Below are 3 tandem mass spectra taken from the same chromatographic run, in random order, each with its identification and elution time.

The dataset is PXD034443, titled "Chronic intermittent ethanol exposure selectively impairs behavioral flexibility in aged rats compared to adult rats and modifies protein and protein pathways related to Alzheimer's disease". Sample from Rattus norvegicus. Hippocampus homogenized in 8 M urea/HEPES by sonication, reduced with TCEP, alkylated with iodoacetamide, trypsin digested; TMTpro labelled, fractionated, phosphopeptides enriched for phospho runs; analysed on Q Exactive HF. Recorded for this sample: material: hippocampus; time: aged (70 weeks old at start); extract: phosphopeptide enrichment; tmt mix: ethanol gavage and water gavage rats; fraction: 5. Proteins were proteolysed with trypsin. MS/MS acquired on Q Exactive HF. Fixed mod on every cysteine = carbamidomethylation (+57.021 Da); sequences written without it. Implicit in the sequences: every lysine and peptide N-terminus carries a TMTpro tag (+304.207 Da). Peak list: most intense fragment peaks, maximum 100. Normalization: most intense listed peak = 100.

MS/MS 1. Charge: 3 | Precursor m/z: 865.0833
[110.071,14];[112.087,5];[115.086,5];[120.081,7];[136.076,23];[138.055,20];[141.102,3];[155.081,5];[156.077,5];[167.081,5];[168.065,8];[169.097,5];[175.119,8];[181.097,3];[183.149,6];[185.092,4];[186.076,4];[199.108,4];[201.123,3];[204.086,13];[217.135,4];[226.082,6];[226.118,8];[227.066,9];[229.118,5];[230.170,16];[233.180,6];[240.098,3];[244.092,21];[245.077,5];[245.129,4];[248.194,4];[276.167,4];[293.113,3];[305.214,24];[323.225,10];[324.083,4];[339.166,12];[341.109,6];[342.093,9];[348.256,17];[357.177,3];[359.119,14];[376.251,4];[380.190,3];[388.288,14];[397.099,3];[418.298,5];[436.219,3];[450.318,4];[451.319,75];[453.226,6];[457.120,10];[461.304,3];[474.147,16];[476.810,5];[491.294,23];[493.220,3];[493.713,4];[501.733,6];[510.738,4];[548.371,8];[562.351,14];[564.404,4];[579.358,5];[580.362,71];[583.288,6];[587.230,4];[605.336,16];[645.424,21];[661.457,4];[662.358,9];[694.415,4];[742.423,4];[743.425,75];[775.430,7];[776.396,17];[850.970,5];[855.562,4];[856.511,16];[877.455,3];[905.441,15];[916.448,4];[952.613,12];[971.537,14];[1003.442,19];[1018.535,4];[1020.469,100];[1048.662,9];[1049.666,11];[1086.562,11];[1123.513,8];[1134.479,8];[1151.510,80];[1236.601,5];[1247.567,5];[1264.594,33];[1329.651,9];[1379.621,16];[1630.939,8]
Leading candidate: WNGNEDMIDQDDLYEK (high)
Identified fragments:
imm(Y)	136.076
internal ID-28	201.123
internal NE-18	226.082
internal ED-18	227.066
internal ID	229.118
internal NE	244.092
internal ED	245.077
internal YE	293.113
tag ion	305.214
internal NED-18	341.109
internal IDQ	357.177
internal NED	359.119
y1	451.319
internal DQDD	474.147
b1	491.294
y2-18	562.351
y2	580.362
b2	605.336
b3	662.358
y3	743.425
b4	776.396
y4	856.511
b5	905.441
y5	971.537
b6-17	1003.442
b6	1020.469
y6	1086.562
a7	1123.513
b7-17	1134.479
b7	1151.510
a8	1236.601
b8-17	1247.567
b8	1264.594
y8	1329.651
b9	1379.621
Retention time: 96.1 min

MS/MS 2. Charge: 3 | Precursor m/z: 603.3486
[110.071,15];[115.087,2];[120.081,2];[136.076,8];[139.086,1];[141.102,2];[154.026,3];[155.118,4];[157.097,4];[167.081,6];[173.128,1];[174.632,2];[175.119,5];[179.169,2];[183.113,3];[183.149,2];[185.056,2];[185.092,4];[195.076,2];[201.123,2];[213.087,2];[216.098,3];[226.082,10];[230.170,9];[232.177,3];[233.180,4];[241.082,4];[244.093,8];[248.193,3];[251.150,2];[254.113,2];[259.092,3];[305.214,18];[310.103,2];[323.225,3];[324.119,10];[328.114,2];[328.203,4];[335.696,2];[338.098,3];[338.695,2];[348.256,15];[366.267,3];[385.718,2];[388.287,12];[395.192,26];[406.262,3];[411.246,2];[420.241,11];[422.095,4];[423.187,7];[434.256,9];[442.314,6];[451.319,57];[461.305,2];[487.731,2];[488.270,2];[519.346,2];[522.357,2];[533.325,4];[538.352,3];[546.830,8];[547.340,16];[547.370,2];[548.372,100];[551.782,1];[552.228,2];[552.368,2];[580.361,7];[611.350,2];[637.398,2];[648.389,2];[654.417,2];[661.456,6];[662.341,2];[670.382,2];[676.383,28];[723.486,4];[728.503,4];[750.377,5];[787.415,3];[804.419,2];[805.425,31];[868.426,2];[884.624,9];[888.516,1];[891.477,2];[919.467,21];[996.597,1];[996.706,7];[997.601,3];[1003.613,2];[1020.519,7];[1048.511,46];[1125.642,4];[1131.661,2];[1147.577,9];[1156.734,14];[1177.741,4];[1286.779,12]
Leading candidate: ELEENEVIPK (high)
Identified fragments:
internal EN-28	216.098
internal EN-18	226.082
internal EE-18	241.082
internal EN	244.093
internal EE	259.092
tag ion	305.214
a1	406.262
b1	434.256
y1	451.319
a2	519.346
b2	547.340
y2	548.372
a3	648.389
y3	661.456
b3	676.383
b4-18	787.415
b4	805.425
a5	891.477
b5	919.467
y6	1003.613
a6	1020.519
b6	1048.511
b7	1147.577
Retention time: 80.2 min

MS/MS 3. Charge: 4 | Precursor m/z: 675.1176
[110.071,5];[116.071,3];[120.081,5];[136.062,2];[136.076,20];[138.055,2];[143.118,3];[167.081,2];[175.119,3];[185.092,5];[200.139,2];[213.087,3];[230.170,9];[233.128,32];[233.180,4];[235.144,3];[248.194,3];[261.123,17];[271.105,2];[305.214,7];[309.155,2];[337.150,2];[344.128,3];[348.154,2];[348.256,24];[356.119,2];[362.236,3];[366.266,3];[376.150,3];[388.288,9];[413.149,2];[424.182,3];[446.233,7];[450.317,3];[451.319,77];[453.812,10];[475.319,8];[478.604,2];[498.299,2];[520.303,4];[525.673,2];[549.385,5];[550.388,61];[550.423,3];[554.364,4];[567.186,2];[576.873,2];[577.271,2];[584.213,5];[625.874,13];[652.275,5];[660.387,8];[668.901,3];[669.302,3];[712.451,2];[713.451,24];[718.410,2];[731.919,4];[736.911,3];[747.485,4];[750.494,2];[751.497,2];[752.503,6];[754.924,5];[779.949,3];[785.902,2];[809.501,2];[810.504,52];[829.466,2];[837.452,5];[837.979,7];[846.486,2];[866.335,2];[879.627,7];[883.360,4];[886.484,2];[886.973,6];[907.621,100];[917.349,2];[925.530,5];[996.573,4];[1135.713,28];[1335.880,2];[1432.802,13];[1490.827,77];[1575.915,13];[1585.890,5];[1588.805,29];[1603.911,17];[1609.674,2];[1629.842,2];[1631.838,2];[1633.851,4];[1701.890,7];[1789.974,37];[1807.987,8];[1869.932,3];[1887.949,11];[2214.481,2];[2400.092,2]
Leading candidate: GLKPMDS(+79.97)NGLADPYVK (high)
Identified fragments:
imm(Y)	136.076
internal DP-28	185.092
internal DP	213.087
internal PY-28	233.128
internal PY	261.123
tag ion	305.214
internal PMD	344.128
b1	362.236
internal DPY	376.150
y1	451.319
b2	475.319
y2	550.388
b6^2	625.874
b7-98^2	660.387
y3	713.451
b9-18^2	785.902
y4	810.504
b11-98^2	837.979
a3	879.627
b11^2	886.973
b3	907.621
y5	925.530
y6	996.573
b5	1135.713
b9-98	1490.827
b9	1588.805
b10-98	1603.911
b10	1701.890
b12-98	1789.974
b12-18	1869.932
b12	1887.949
Retention time: 94.6 min